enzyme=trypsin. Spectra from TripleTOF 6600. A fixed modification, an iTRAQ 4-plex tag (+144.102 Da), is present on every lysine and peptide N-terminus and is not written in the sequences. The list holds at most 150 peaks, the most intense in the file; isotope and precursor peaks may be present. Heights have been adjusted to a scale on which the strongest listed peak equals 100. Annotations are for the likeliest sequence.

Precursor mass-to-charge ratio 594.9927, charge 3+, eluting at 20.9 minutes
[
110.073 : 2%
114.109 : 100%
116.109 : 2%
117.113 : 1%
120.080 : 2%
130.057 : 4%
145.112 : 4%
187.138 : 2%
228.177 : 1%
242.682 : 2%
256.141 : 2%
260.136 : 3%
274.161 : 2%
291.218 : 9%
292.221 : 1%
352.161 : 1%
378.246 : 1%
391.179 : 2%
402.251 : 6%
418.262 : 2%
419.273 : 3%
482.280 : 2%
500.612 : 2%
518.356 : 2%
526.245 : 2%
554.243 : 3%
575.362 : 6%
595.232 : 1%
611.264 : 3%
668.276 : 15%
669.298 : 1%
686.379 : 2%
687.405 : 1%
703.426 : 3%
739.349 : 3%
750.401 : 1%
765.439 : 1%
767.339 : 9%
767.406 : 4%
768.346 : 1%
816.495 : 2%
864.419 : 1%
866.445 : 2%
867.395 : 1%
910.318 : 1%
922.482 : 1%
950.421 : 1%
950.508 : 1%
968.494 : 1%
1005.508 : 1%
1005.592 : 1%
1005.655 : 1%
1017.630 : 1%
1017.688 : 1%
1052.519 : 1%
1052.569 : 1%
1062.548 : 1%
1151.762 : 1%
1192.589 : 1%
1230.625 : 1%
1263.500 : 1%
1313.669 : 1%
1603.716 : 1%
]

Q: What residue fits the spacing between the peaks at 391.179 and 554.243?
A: Gap: 163.064 | Match: tyrosine (Y) | Residue mass: 163.063

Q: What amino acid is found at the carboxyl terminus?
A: That is lysine (K).

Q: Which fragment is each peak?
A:
| m/z | ion |
|---|---|
| 291.22 | y1 +K |
| 419.27 | y2 +Q |
| 518.36 | y3 +V |
| 575.36 | y4 +G |
| 703.43 | y5 +Q |
| 816.50 | y6 +L |
| 260.14 | b1 +D |
| 391.18 | b2 +M |
| 554.24 | b3 +Y |
| 611.26 | b4 +G |
| 668.28 | b5 +G |
| 767.34 | b6 +V |
| 866.45 | b7 +V |
| 402.25 | y2-17 |
| 686.38 | y5-17 |
| 1062.55 | b9-18 |
| 526.25 | a3 |
| 739.35 | a6 |
| 145.11 | cleaved tag |
| 114.11 | tag reporter |
| 116.11 | tag reporter |
| 117.11 | tag reporter |
| 292.22 | y1 M+1 |
| 768.35 | b6 M+1 |

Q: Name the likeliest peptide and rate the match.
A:
1. DMYGGVVTLQGVQK | 99%